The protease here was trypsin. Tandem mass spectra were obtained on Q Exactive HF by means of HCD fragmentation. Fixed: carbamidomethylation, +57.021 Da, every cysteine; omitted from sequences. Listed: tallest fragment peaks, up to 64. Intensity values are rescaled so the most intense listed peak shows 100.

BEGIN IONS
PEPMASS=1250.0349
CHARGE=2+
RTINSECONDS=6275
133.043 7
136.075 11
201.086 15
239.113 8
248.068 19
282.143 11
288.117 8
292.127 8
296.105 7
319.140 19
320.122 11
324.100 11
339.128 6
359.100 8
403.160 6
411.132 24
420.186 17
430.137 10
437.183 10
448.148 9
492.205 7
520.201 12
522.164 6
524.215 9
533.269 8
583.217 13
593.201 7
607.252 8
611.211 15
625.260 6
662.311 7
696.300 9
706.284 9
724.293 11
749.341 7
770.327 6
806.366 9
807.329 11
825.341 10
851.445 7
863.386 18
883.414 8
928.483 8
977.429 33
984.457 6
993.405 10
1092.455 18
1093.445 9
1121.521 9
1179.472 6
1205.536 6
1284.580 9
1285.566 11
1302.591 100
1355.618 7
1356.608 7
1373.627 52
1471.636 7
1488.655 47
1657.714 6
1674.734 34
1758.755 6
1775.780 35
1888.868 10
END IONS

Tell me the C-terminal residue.
The residue is tyrosine (Y).

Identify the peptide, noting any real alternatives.
AESCYLTWDAPLDNGGSEITHY - very high, 99%

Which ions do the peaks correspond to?
1302.59: y12, 1373.63: y13, 1488.66: y14, 1775.78: y16, 1674.73: y15, 977.43: y9, 411.13: int(SCY), 319.14: y2, 248.07: int(SC), 863.39: y8, 1092.46: y10, 420.19: y3, 611.21: b5, 201.09: b2, 583.22: a5, 136.08: imm(Y), 807.33: b7-H2O, 1285.57: y12-NH3, 324.10: int(CY), 724.29: b6, 430.14: b4-H2O, 437.18: int(CYL), 825.34: b7, 1888.87: y17, 993.41: b8-H2O, 806.37: y7, 448.15: b4, 1284.58: y12-H2O, 696.30: a6, 706.28: b6-H2O, 524.22: int(SCYL), 288.12: b3, 239.11: int(TH), 533.27: y4, 1356.61: y13-NH3, 296.11: int(CY-CO), 1471.64: y14-NH3, 1355.62: y13-H2O, 133.04: imm(C(cam)), 662.31: y5, 749.34: y6, 593.20: b5-H2O, 1758.76: y16-NH3, 1205.54: y11, 403.16: int(TWD), 1657.71: y15-NH3, 1179.47: b10-H2O

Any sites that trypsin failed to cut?
None.

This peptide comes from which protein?
Titin (Ttn, A2ASS6), residues 17300 to 17321.

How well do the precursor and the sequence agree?
The theoretical m/z is 1250.0421, which gives an error of -5.7 ppm.

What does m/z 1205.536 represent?
The ion observed at m/z 1205.536 is y11. It represents the last 11 residues (LDNGGSEITHY), charge 1+.